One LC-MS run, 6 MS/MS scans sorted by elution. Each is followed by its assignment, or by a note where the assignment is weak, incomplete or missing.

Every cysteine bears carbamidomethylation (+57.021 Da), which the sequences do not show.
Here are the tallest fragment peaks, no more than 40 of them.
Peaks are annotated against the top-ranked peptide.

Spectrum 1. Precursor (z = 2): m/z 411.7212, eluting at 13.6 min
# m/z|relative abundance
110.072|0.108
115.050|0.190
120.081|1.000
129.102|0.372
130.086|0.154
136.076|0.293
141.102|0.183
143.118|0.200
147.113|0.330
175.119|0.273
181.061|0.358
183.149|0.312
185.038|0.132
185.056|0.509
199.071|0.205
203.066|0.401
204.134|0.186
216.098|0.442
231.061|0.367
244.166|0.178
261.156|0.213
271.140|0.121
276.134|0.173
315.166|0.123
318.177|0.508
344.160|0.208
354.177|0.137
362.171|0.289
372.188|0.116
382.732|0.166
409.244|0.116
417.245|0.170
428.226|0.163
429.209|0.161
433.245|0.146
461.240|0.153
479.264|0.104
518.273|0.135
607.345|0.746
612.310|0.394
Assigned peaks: no assignments
Candidate: not identified
Precursor neutral mass: 821.428 Da

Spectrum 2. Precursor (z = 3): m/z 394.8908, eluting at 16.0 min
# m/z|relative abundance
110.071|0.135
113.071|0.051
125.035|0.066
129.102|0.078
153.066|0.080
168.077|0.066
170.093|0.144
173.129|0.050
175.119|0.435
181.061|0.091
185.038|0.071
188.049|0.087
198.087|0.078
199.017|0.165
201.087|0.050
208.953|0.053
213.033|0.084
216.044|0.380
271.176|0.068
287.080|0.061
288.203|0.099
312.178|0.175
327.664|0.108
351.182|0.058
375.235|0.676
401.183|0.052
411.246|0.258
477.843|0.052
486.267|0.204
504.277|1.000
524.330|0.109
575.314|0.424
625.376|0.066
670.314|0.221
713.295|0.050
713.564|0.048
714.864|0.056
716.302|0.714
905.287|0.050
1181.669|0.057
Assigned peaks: 110.071 (imm(H)), 175.119 (y1), 312.178 (y2), 411.246 (y3), 524.330 (y4), 625.376 (y5)
Candidate: EK[+114.0429]SVTIVHR (highly likely)
Precursor neutral mass: 1181.651 Da

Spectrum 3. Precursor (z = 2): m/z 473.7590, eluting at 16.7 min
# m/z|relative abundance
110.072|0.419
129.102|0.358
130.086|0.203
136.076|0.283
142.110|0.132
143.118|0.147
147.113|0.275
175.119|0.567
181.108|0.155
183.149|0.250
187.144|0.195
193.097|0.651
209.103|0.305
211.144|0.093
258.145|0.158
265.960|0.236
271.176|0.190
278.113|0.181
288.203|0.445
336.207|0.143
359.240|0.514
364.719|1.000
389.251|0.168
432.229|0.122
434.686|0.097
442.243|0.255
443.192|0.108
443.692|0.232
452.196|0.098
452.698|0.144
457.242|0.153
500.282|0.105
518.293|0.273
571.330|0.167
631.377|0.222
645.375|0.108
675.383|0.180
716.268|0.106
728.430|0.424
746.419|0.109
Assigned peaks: no assignments
Candidate: unidentified
Precursor neutral mass: 945.503 Da

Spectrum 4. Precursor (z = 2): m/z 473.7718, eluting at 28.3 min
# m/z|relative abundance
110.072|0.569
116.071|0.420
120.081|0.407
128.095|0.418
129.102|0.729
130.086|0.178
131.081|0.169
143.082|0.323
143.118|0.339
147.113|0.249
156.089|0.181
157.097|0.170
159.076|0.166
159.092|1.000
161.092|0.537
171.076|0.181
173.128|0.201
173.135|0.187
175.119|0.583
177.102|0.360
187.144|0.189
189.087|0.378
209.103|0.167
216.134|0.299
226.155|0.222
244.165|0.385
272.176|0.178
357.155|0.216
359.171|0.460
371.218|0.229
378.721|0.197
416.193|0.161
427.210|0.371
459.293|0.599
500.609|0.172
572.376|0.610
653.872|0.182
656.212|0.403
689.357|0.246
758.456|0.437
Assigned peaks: 129.102 (y1-H2O), 130.086 (y1-NH3), 147.113 (y1), 159.092 (imm(W)), 161.092 (a2), 171.076 (b2-H2O), 189.087 (b2), 226.155 (y2-H2O), 244.165 (y2), 357.155 (b3-H2O), 371.218 (y6-NH3^2), 459.293 (y4), 572.376 (y5), 758.456 (y6)
Candidate: STWLSKPK (highly likely)
Species: Phaffia rhodozyma
Precursor neutral mass: 945.529 Da

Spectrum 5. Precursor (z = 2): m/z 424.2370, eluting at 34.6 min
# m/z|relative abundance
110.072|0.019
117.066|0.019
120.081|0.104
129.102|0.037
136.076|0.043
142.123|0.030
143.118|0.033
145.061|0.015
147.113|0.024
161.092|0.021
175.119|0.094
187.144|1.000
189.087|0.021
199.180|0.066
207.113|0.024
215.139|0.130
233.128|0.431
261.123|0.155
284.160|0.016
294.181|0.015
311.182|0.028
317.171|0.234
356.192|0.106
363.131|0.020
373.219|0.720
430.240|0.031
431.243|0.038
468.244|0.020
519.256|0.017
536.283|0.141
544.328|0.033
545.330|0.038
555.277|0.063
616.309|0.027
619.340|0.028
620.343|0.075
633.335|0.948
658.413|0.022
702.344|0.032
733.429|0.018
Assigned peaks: 136.076 (imm(Y)), 175.119 (y1), 187.144 (a2), 215.139 (b2), 233.128 (int. PY-CO), 261.123 (int. PY), 294.181 (b3-H2O), 317.171 (y5^2), 356.192 (y3-NH3), 373.219 (y3), 519.256 (y4-NH3), 536.283 (y4), 616.309 (y5-NH3), 633.335 (y5)
Candidate: TIPYPTR (more likely than not)
Precursor neutral mass: 846.459 Da

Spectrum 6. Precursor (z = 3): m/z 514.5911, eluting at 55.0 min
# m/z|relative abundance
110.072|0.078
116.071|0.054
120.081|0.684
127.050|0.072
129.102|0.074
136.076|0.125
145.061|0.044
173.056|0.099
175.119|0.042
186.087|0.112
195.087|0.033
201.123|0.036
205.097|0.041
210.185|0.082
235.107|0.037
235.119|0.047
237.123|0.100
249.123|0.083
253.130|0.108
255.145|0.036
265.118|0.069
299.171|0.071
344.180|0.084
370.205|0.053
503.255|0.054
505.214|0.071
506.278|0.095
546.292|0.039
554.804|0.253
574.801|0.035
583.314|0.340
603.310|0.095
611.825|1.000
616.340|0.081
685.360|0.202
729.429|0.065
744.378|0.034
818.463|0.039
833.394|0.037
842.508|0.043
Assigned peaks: no assignments
Candidate: unassigned
Precursor neutral mass: 1540.751 Da
Some peaks fit a peptide that may have been co-isolated: GQLLLAAEGR/2 at m/z 514.30, with 175.119 (y1), 186.087 (b2), 299.171 (b3), 503.255 (y5), 616.340 (y6), 729.429 (y7), 842.508 (y8)

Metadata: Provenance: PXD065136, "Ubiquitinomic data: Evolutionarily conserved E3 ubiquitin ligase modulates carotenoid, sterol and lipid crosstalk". The sample under study is from Phaffia rhodozyma. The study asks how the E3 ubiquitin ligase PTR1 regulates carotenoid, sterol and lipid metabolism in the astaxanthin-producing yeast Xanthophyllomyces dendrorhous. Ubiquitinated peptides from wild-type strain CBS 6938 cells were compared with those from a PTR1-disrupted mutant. Recorded for this sample: strain: CBS 6938; genotype: wild type; material: cells; time: 12 h culture; extract: K-ε-GG ubiquitin remnant peptide enrichment. Digestion was done with trypsin. Measured on Q Exactive HF-X (HCD).